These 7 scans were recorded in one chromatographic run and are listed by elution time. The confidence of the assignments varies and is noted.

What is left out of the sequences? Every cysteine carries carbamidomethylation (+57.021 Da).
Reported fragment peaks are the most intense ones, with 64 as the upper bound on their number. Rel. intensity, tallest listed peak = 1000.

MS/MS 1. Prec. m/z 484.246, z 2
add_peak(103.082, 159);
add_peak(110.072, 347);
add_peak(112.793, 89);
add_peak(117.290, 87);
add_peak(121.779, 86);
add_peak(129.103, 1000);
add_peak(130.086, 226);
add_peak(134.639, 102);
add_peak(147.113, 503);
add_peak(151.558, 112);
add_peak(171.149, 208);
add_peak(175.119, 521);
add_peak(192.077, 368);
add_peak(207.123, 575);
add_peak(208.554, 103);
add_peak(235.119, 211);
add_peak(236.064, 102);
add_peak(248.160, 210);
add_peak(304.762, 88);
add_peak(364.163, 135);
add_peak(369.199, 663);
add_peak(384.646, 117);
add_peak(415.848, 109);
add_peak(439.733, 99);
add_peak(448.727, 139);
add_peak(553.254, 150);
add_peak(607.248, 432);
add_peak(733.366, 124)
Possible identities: {"[+26.0157]-AHENEITK": "80%"}
Assigned peaks:
* 110.072 = imm. H
* 129.103 = y1-H2O
* 130.086 = y1-NH3
* 147.113 = y1
* 207.123 = a2
* 235.119 = b2
* 248.160 = y2
* 364.163 = b3
* 607.248 = b5
* 733.366 = y6

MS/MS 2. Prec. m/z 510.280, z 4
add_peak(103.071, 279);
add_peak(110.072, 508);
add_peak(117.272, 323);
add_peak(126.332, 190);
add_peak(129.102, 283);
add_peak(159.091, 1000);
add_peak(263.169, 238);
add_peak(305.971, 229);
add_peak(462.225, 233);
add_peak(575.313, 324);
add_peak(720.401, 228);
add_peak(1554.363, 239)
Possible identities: {"KKLYAHEVVAHWIAESR picked at isotope +1": "60%"}
Assigned peaks:
* 110.072 = imm. H
* 129.102 = b2++
* 159.091 = imm. W
* 462.225 = y4
* 575.313 = y5

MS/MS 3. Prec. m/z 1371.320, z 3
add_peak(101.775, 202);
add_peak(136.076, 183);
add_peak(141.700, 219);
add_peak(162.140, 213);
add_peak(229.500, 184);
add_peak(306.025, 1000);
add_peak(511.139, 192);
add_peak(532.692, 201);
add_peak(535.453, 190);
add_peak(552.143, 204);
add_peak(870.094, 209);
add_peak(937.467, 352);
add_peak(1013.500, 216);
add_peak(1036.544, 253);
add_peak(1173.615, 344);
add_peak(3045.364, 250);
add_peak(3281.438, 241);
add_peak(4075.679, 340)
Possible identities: {"LPCSFVTHALLGSYAVQAELGDYDAEEHVGNYVSELR picked at isotope +2": "50%", "LPCSFVTHALLGSYAVQ[+0.9840]AELGDYDAEEHVGNYVSELR picked at isotope +1": "10%"}
The extra dalton could be deamidation or an isotope peak.
Assigned peaks (first sequence):
* 136.076 = imm. Y
* 937.467 = y8
* 1013.500 = b9
* 1036.544 = y9
* 1173.615 = y10

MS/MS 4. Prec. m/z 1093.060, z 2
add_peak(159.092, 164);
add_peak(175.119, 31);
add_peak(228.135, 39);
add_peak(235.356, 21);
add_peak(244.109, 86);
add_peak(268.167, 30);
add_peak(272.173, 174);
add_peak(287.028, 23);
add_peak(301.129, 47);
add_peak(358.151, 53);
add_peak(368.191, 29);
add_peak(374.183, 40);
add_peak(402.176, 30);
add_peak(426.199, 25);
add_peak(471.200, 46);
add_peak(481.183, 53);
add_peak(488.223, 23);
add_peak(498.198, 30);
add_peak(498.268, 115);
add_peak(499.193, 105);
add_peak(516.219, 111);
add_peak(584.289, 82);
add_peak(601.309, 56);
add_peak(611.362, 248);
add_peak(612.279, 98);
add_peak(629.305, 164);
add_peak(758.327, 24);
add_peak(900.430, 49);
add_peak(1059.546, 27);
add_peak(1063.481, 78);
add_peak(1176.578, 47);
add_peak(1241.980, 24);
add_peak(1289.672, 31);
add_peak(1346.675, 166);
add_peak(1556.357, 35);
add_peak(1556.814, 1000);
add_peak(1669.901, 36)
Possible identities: no confident match

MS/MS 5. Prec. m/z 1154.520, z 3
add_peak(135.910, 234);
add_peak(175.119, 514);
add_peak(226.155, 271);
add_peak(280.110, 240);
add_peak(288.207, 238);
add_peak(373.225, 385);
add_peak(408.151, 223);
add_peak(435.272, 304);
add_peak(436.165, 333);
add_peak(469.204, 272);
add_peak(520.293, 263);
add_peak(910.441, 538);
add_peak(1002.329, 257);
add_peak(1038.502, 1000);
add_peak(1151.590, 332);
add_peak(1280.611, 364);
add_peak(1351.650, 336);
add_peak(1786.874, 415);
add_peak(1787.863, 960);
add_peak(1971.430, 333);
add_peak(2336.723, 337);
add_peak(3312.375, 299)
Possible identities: {"CFQQDDAHIFCTTDQLEAEIQSCLDFLR picked at isotope +1": "85%"}
Theoretical neutral mass: 3459.5170 Da
Taxon: Homo sapiens
Assigned peaks:
* 175.119 = y1
* 280.110 = a2
* 288.207 = y2
* 435.272 = y3
* 436.165 = b3
* 910.441 = y7
* 1038.502 = y8
* 1151.590 = y9
* 1280.611 = y10
* 1351.650 = y11

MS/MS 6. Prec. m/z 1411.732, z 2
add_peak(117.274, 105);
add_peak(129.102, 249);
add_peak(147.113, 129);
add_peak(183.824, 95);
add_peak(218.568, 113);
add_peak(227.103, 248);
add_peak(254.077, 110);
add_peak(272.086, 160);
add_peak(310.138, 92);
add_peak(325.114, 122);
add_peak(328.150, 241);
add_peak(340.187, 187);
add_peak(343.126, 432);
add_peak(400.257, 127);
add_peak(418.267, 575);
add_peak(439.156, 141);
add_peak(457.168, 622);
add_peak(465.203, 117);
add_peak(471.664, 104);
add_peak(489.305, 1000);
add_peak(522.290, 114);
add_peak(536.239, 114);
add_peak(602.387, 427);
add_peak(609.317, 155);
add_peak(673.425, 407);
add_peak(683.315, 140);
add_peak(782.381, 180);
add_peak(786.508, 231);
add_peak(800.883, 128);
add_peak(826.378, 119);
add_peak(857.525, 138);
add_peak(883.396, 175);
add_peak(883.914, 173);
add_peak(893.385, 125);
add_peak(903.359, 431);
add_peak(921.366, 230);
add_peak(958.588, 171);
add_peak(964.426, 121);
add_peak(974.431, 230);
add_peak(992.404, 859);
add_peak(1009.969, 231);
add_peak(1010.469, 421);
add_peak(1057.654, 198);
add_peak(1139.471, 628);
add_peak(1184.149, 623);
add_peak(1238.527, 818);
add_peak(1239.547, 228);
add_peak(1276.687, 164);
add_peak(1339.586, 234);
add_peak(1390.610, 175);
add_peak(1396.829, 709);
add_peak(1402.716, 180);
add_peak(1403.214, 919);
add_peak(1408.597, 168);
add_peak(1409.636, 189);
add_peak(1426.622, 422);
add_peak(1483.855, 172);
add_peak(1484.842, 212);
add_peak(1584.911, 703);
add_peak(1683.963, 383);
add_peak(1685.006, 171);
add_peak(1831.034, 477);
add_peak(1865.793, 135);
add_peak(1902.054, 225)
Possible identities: {"[+42.0106]-NDANPETHAFVTSPEIVTALAIAGTLK": "85%"}
Theoretical neutral mass: 2821.4498 Da
Taxon: Homo sapiens
Assigned peaks:
* 129.102 = y1-H2O
* 147.113 = y1
* 227.103 = int PE
* 254.077 = b2-H2O
* 272.086 = b2
* 310.138 = int PET-H2O
* 325.114 = b3-H2O
* 328.150 = int PET
* 340.187 = int PEI
* 343.126 = b3
* 400.257 = y4-H2O
* 418.267 = y4
* 439.156 = b4-H2O
* 457.168 = b4
* 489.305 = y5
* 602.387 = y6
* 673.425 = y7
* 683.315 = int PETHAF
* 786.508 = y8
* 883.396 = b16++
* 903.359 = b8-H2O
* 921.366 = b8
* 958.588 = y10
* 992.404 = b9
* 1009.969 = b19-H2O++
* 1010.469 = b19-NH3++
* 1057.654 = y11
* 1139.471 = b10
* 1238.527 = b11
* 1339.586 = b12
* 1396.829 = y14
* 1402.716 = prec-H2O++
* 1403.214 = prec-NH3++
* 1408.597 = b13-H2O
* 1426.622 = b13
* 1483.855 = y15
* 1584.911 = y16
* 1683.963 = y17
* 1831.034 = y18

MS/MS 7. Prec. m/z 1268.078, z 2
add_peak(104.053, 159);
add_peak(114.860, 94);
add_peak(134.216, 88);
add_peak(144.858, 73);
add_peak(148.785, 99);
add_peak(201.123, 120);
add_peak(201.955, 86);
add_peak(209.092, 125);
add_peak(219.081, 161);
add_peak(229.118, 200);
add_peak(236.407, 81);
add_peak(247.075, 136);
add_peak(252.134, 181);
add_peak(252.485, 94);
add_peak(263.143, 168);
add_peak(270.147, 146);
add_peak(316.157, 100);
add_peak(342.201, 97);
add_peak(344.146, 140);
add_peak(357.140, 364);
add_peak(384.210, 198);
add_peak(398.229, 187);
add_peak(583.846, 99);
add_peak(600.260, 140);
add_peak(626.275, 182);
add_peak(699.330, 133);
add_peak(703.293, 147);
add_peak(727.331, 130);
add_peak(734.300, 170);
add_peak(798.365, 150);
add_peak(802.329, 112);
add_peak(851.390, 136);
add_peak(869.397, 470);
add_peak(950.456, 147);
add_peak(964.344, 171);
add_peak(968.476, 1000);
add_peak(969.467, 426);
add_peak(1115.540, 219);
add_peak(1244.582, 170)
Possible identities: {"[+26.0157]-DKPSGDTAAVFEEGGDVDDLLDMI": "40%"}
Assigned peaks:
* 104.053 = imm. M
* 201.123 = int DL-CO
* 219.081 = int DM-CO
* 229.118 = int DL
* 247.075 = int DM
* 252.134 = b2-H2O
* 263.143 = y2
* 270.147 = b2
* 342.201 = int DLL
* 344.146 = int DDL
* 357.140 = int PSGD
* 626.275 = b6
* 699.330 = a7
* 727.331 = b7
* 798.365 = b8
* 851.390 = b17++
* 869.397 = b9
* 950.456 = b10-H2O
* 968.476 = b10
* 1115.540 = b11
* 1244.582 = b12

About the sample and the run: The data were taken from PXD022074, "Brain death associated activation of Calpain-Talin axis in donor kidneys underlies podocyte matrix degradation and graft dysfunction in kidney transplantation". Sample from Homo sapiens. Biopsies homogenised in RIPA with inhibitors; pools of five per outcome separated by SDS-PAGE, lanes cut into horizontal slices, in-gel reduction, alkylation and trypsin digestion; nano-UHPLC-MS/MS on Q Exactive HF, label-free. Conditions of this sample: run type: fraction series; material: kidney cortex biopsy, pooled; fraction: gel slice 09. Protein digestion was performed with trypsin. Instrument used: Q Exactive HF.